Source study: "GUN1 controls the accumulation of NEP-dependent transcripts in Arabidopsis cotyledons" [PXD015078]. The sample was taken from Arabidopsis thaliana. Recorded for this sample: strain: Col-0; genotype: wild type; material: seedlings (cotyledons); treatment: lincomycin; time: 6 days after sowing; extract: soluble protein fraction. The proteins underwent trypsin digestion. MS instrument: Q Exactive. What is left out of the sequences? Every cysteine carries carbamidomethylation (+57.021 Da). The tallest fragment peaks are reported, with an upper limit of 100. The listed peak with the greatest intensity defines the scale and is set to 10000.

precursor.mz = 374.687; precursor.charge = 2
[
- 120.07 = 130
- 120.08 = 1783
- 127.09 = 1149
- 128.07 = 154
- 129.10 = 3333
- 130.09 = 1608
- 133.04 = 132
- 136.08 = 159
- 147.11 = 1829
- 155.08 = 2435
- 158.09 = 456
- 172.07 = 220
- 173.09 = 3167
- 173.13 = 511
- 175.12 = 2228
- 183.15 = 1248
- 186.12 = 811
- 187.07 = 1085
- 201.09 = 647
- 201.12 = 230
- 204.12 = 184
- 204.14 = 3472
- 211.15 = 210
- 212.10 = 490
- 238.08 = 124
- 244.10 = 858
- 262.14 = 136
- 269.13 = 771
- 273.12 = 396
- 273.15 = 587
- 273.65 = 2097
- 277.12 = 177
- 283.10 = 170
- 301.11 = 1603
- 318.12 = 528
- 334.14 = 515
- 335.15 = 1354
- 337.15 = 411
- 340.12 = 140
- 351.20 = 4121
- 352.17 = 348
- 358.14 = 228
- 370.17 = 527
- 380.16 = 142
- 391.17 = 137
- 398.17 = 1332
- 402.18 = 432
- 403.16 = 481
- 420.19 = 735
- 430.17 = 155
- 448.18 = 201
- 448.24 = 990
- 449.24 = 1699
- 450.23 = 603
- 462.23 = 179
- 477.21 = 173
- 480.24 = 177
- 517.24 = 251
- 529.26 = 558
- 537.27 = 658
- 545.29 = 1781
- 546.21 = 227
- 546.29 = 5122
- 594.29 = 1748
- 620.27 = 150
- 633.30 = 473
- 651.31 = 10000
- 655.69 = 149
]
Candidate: PGGGEFGK
Match confidence: very strong
Modifications: none | Chemical formula: C33H49N9O11 | Theoretical neutral mass: 747.3552 Da | Backbone bonds with an ion: 7 of 7 | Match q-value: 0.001 | Observed mass: 747.359 Da | Order taken from the database: none
Identified fragments:
651.31	y(7)
351.20	y(3)
204.14	y(2)
129.10	y(1)-H2O
155.08	b(2)
147.11	y(1)
120.08	F immonium
594.29	y(6)
130.09	y(1)-NH3
301.11	int(GGGE)
398.17	b(5)
127.09	a(2)
187.07	int(GE)
244.10	int(GGE)
186.12	y(2)-H2O
269.13	b(4)
537.27	y(5)
370.17	a(5)
334.14	int(GEF)
212.10	b(3)
633.30	y(7)-H2O
172.07	int(GGG)
462.23	y(4)-H2O
277.12	int(EF)
480.24	y(4)
380.16	b(5)-H2O
391.17	int(GGEF)